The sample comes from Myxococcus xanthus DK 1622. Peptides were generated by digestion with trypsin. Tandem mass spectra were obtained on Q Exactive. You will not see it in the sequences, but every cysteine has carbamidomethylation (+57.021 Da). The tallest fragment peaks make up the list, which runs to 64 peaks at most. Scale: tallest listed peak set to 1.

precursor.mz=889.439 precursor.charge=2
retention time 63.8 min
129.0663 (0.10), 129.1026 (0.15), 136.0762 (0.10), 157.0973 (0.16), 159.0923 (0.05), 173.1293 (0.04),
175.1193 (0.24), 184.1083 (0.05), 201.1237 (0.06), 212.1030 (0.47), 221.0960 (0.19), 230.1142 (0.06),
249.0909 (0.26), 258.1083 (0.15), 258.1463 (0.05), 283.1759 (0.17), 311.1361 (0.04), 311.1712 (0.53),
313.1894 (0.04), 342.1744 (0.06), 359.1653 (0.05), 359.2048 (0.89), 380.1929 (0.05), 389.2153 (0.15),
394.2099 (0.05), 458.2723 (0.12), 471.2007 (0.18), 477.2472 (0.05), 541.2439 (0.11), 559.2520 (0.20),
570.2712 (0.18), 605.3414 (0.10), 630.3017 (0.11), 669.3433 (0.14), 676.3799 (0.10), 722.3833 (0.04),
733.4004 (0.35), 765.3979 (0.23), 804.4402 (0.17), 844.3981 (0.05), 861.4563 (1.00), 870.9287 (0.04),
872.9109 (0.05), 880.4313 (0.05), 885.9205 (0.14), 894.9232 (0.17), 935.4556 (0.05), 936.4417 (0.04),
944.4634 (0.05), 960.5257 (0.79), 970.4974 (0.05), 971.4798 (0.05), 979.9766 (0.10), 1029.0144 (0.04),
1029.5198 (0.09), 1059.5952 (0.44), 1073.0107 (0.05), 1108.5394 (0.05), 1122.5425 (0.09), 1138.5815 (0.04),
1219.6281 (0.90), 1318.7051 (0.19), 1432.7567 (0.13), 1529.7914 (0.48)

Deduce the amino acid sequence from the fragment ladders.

The 2+ precursor ion, m/z 889.439, has neutral mass 1776.863 Da.

From a start of water plus a proton (19.018), the y ions read from the C-terminal end:
y1 175.1193: +156.1015 = R
y3 359.2048: +184.0855 = maybe P + S; order not shown
y4 458.2723: +99.0675 = V
y5 605.3414: +147.0691 = F
y6 676.3799: +71.0385 = A
y7 733.4004: +57.0205 = G
y8 804.4402: +71.0398 = A
y9 861.4563: +57.0161 = G
y10 960.5257: +99.0694 = V
y11 1059.5952: +99.0695 = V
y12 1219.6281: +160.0329 = C(+57.02)
y13 1318.7051: +99.0770 = V
y15 1529.7914: +211.0863 = maybe N + P; order not shown
End of the y ladder to MH+: 248.08 = maybe M(+15.99) + T; order not shown

Reading the b ions from the N-terminus, with a proton (1.007) as the start:
b2 249.0909: +248.0836 = maybe M(+15.99) + T; order not shown
b? 559.2520: +310.1611 = a gap (residues unknown)

What the steps support is [248.0836 Da][211.0863 Da]VCVVGAGAFV[184.0855 Da]R; they leave the rest open.

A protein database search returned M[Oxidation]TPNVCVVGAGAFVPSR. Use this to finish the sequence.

M[Oxidation]T weighs 248.083, for the gap of 248.0836.
PN weighs 211.096, for the gap of 211.0863.
PS weighs 184.085, for the gap of 184.0855.
Total: 1776.865 Da calculated, 1776.863 Da from the precursor.

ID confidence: almost certain, 99%
Assigned peaks:
129.0663  internal GA
129.1026  internal VG-CO
157.0973  internal VG
175.1193  y1
184.1083  internal PN-CO
212.1030  internal PN
221.0960  a2
249.0909  b2
311.1712  internal PNV
342.1744  y3-NH3
359.2048  y3
394.2099  y8-NH3++
458.2723  y4
471.2007  internal PNVC
541.2439  b5-H2O
559.2520  b5
570.2712  internal PNVCV
605.3414  y5
669.3433  internal PNVCVV
676.3799  y6
733.4004  y7
765.3979  y15++
804.4402  y8
861.4563  y9
880.4313  parent-H2O++
960.5257  y10
1059.5952  y11
1219.6281  y12
1318.7051  y13
1529.7914  y15